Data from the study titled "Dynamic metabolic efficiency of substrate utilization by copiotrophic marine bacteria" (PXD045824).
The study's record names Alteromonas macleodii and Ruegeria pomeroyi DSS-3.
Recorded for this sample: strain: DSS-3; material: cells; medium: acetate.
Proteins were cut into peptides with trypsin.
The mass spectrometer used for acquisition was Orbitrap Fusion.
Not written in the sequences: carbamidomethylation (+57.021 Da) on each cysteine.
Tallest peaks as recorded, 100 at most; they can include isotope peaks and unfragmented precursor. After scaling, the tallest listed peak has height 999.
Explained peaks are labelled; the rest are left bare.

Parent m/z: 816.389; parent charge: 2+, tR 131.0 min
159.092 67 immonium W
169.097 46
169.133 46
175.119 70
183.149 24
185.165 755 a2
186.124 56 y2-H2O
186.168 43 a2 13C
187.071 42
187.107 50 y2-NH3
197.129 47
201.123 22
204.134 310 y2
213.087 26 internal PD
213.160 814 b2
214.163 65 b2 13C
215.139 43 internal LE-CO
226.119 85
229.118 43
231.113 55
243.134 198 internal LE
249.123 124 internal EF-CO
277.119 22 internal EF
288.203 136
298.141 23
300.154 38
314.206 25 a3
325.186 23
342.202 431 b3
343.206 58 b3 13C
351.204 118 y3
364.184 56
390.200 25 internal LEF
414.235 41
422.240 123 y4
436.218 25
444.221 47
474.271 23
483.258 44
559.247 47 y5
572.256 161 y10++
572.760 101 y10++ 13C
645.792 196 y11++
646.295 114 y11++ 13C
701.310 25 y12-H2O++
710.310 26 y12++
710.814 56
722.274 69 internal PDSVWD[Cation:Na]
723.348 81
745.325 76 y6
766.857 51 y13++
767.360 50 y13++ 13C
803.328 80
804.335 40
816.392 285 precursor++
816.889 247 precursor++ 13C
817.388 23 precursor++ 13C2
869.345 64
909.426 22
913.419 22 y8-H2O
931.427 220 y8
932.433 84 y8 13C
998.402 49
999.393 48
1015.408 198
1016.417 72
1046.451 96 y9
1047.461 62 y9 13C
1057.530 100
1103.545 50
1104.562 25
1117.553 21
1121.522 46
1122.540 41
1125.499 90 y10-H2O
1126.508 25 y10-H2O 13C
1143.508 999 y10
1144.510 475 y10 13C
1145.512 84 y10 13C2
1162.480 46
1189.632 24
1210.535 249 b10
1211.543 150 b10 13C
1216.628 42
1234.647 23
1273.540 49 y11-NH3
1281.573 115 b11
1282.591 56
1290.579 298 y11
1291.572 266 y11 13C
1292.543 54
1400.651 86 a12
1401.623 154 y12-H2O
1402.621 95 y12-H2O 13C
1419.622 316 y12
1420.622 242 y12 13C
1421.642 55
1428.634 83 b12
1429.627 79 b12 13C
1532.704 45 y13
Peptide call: VLEFPDSVWDAFGK, carrying a sodium ion in place of a proton (+21.982 Da) at an undetermined site
Confidence in the match: 90%